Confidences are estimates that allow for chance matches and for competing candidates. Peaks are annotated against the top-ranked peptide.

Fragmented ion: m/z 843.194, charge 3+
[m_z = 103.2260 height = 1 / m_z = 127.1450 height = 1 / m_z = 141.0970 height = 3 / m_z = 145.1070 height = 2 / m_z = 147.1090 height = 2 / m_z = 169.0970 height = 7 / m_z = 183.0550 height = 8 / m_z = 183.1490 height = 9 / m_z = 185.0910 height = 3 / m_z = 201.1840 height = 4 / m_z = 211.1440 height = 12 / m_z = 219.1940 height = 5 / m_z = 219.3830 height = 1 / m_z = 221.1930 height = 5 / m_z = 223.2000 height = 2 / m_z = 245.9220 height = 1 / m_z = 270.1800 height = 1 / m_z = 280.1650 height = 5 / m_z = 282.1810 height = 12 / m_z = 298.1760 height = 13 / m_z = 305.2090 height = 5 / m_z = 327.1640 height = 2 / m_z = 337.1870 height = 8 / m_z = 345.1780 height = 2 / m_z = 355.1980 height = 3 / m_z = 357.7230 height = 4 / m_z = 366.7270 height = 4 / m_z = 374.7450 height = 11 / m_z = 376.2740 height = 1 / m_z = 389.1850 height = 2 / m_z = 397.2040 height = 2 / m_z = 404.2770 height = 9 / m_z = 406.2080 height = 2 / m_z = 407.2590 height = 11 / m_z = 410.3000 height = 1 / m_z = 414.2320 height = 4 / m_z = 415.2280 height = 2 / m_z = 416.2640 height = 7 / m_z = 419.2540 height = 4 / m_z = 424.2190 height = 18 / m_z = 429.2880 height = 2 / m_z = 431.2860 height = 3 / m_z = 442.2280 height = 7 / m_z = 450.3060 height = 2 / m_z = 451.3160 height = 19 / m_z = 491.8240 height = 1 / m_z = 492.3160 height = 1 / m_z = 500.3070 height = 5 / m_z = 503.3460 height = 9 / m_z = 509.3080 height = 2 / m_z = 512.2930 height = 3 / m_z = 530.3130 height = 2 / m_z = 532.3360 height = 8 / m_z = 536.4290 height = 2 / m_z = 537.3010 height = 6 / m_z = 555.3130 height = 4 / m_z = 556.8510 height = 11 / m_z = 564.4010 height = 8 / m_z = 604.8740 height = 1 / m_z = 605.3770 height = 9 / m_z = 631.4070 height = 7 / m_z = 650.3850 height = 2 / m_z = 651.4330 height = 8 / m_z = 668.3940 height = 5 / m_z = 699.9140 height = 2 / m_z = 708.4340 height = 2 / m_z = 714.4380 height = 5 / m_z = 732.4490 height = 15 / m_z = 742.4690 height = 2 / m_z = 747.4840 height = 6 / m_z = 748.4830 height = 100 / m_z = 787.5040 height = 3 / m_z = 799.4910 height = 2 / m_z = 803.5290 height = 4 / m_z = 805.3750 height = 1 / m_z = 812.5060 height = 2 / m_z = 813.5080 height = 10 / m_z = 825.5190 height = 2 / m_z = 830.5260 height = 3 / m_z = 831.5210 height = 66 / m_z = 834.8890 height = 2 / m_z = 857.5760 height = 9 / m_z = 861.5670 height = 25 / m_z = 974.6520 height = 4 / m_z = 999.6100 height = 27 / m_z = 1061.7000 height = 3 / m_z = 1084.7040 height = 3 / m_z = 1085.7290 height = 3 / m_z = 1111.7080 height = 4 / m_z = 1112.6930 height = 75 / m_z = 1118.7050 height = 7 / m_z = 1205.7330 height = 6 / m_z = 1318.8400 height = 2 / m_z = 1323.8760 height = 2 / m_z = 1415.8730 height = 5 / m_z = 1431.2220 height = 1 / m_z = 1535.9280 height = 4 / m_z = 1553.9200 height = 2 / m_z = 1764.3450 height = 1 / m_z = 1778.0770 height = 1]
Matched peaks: 451.32 = y1, 564.40 = y2, 651.43 = y3, 748.48 = y4, 374.75 = y4²⁺, 861.57 = y5, 431.29 = y5²⁺, 974.65 = y6, 1118.71 = y8, 1205.73 = y9, 1415.87 = y11, 708.43 = y11²⁺, 404.28 = b1, 503.35 = b2, 631.41 = b3, 732.45 = b4, 831.52 = b5, 999.61 = b7, 1112.69 = b8, 1553.92 = b13, 714.44 = b4-H2O, 813.51 = b5-H2O, 803.53 = a5, 1084.70 = a8, 169.10 = int(PA), 183.15 = int(LP-CO), 185.09 = int(PS), 211.14 = int(LP), 280.17 = int(TVP-H2O), 282.18 = int(PAL), 298.18 = int(TVP), 345.18 = int(LSGS), 355.20 = int(PLSG), 442.23 = int(PLSGS), 492.32 = int(PALPL), 555.31 = int(PLSGSI), 305.21 = intact tag
Top candidate: [iTRAQ8plex]-VVQTVPALPLSGSILPSIK[iTRAQ8plex] [99%]
Formula: C103[13C]14H203N27[15N]2O31
Calculated mass: 2526.5610 Da
Bonds covered: 15 of 18
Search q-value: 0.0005
Taxon: Phaeodactylum tricornutum
Precursor neutral mass: 2526.560 Da

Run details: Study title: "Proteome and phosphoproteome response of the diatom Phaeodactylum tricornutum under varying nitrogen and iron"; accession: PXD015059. The specimen is from Phaeodactylum tricornutum. Experimental condition: material: cells. The digesting enzyme was trypsin. MS used: LTQ Orbitrap Velos.